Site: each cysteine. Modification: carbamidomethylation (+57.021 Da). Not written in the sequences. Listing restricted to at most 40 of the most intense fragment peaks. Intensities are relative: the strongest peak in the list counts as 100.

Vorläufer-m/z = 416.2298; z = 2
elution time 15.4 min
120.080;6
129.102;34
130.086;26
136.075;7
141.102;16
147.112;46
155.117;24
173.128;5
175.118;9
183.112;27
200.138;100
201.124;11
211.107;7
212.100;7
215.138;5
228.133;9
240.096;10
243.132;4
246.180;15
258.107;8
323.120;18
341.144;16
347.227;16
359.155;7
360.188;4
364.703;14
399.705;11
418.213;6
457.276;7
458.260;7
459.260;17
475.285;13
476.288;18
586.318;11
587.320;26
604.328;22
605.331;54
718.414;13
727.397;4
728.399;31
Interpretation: NLEQTVK - very strong, 99%
Error: -5.7 ppm
Backbone bonds with an ion: 5 of 6
Measured neutral mass: 830.445 Da
Residues whose order the peaks leave open: N1-L2
Fragment assignments:
200.138 a2
147.112 y1
129.102 y1-H2O
183.112 int TV-H2O
130.086 y1-NH3
604.328 y5
341.144 int EQT-H2O
347.227 y3
246.180 y2
475.285 y4
201.124 int TV
586.318 y5-H2O
240.096 int EQ-H2O
228.133 b2
258.107 int EQ
457.276 y4-H2O
211.107 b2-NH3
458.260 y4-NH3
359.155 int EQT
173.128 int TV-CO
215.138 int LE-CO
243.132 int LE

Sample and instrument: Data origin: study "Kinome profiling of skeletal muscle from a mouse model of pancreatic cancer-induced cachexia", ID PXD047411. In terms of species, the sample is from Mus musculus. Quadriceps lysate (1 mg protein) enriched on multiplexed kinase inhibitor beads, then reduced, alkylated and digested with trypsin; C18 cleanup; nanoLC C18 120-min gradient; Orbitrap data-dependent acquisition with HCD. The sample: strain: C57BL/6J; material: quadriceps muscle; extract: multiplexed kinase inhibitor bead enrichment. The peptides come from proteins digested with trypsin. MS/MS on Q Exactive HF, fragmentation by HCD.